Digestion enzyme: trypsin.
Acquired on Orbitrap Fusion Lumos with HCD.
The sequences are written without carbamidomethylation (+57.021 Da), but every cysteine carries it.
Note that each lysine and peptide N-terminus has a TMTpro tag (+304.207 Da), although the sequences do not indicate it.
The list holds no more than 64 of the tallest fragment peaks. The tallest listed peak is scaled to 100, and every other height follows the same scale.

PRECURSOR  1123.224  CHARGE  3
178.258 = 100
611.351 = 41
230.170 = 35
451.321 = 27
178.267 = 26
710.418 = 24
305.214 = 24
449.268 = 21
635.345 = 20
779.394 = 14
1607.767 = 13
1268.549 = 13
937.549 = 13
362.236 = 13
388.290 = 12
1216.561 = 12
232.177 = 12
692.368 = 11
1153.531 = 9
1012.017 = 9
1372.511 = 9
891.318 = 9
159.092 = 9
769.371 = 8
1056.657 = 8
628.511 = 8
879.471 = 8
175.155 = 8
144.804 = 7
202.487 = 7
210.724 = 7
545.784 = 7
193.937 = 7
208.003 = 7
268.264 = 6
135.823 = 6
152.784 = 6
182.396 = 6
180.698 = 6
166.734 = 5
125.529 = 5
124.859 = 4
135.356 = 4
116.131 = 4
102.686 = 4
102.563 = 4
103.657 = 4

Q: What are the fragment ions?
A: y1+ +K = 451.321, y2+ +C = 611.351, y3+ +V = 710.418, y5+ +QV = 937.549, b1+ +G = 362.236, b2+ +S = 449.268, b3+ +W = 635.345, b4+ +G = 692.368, b5+ +S = 779.394, b8+ +VCD = 1153.531, b9+ +D = 1268.549, imm W = 159.092, cleaved tag = 305.214

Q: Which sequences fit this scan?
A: GSWGSVCDDNWGEKEDQVVCK (prob. 0.99)

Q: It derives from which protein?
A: CD5 antigen-like (Cd5l, Q9QWK4), residues 265 to 285.

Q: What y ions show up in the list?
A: y1, y2, y3 and y5.